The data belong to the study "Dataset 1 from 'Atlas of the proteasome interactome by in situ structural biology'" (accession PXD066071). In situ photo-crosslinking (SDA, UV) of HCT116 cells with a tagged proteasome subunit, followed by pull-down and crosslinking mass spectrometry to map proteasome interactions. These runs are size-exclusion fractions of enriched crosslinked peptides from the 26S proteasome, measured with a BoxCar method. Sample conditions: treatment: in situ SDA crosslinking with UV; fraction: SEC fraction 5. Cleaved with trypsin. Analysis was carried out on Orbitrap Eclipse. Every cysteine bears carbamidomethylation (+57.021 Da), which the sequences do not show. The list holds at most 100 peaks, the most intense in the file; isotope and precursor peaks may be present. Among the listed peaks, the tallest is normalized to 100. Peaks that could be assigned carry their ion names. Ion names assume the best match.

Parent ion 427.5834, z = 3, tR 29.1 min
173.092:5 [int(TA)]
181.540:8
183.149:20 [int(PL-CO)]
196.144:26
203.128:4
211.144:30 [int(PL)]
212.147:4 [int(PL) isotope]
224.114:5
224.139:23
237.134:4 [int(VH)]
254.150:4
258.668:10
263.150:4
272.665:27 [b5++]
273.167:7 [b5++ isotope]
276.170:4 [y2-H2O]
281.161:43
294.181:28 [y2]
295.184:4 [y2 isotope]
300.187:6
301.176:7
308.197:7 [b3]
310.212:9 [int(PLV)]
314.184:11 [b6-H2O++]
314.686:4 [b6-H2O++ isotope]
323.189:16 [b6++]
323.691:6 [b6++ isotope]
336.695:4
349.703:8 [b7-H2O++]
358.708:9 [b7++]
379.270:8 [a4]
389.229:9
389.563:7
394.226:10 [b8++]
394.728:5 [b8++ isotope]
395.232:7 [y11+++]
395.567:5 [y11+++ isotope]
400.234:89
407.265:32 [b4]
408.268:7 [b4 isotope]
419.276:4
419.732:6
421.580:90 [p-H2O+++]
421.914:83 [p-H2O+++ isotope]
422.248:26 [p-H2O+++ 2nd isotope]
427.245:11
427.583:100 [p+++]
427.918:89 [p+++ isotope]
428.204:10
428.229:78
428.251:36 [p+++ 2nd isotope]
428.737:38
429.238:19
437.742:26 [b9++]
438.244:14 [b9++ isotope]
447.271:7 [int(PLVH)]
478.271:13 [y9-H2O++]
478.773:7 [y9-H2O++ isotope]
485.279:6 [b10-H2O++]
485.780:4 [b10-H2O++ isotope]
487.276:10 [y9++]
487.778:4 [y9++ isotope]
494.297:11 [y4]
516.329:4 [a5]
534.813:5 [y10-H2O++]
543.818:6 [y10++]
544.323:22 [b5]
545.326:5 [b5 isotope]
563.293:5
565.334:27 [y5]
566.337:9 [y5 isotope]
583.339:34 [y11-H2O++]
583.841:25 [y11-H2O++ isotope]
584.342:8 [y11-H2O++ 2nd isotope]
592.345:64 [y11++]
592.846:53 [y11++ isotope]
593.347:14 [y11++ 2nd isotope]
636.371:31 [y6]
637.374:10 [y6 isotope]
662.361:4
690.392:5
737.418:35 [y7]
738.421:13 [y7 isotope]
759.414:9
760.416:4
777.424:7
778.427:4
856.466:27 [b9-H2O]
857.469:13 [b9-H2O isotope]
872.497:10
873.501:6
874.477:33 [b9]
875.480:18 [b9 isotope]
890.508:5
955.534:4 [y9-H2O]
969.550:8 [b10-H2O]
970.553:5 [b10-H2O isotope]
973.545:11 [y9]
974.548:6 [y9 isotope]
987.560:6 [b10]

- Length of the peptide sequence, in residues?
  Peptide length = 12 residues.

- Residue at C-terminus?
  K, that is, lysine.

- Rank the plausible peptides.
  - PPLVHTAASLFK, 0.99